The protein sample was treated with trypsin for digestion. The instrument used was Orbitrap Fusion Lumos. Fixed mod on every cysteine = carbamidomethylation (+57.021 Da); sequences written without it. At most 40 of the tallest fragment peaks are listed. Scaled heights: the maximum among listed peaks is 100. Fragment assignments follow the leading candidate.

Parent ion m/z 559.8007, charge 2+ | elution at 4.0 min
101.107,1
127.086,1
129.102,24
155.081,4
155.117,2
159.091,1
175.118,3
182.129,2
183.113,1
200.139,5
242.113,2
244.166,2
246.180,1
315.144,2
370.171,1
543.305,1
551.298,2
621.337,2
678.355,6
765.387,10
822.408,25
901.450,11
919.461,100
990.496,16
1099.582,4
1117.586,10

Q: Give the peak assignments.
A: 175.118: y1, 621.337: y5, 678.355: y6, 765.387: y7, 822.408: y8, 919.461: y9, 990.496: y10, 200.139: b2, 901.450: y9-H2O, 182.129: b2-H2O, 183.113: b2-NH3, 101.107: a1, 127.086: int PG-CO, 155.081: int PG, 242.113: int PGS, 370.171: int PGSGA

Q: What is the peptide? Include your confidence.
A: {"KAPGSGAVFER": 0.99}